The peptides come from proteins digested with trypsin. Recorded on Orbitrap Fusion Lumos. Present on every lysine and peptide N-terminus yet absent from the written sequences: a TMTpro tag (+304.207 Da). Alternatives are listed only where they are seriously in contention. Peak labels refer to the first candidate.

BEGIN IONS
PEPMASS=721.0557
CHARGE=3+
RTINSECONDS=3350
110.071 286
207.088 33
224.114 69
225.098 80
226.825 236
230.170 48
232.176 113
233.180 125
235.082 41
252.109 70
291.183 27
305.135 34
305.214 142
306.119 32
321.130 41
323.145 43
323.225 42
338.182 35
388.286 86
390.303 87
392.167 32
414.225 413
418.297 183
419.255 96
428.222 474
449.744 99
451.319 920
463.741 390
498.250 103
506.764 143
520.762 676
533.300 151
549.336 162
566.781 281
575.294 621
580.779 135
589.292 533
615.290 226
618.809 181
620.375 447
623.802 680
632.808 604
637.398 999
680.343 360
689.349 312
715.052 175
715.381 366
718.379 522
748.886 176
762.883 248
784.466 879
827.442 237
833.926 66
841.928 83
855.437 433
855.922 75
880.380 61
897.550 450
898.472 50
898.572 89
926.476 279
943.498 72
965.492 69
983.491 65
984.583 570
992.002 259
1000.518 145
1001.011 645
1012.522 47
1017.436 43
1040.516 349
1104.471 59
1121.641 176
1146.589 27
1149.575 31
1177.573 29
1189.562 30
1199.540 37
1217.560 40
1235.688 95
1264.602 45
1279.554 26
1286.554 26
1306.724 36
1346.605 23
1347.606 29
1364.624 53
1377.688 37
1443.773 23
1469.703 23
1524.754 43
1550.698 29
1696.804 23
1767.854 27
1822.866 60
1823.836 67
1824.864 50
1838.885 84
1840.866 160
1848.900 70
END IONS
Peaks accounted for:
* 451.319 = y1 +K
* 637.398 = y2 +W
* 784.466 = y3 +F
* 897.550 = y4 +L
* 984.583 = y5 +S
* 1121.641 = y6 +H
* 1235.688 = y7 +N
* 1306.724 = y8 +A
* 1443.773 = y9 +H
* 419.255 = b1 +N
* 533.300 = b2 +N
* 718.379 = b5 +AGG
* 855.437 = b6 +H
* 428.222 = b6^2+
* 926.476 = b7 +A
* 463.741 = b7^2+
* 1040.516 = b8 +N
* 520.762 = b8^2+
* 1177.573 = b9 +H
* 589.292 = b9^2+
* 1264.602 = b10 +S
* 632.808 = b10^2+
* 1377.688 = b11 +L
* 689.349 = b11^2+
* 1524.754 = b12 +F
* 762.883 = b12^2+
* 855.922 = b13^2+ +W
* 620.375 = y2-17
* 580.779 = b9-17^2+
* 623.802 = b10-18^2+
* 680.343 = b11-18^2+
* 827.442 = a6
* 1012.522 = a8
* 1149.575 = a9
* 715.052 = p-18^3+
* 715.381 = p-17^3+
* 207.088 = internal HS-18
* 224.114 = internal NH-28
* 225.098 = internal HS
* 252.109 = internal NH
* 323.145 = internal HAN
* 338.182 = internal HSL
* 110.071 = immonium H
* 305.214 = tag ion
Interpretation: NNAGGHANHSLFWK (99%)
Molecular formula: C85[13C]14H147N25[15N]4O25; Bond coverage: 11 of 13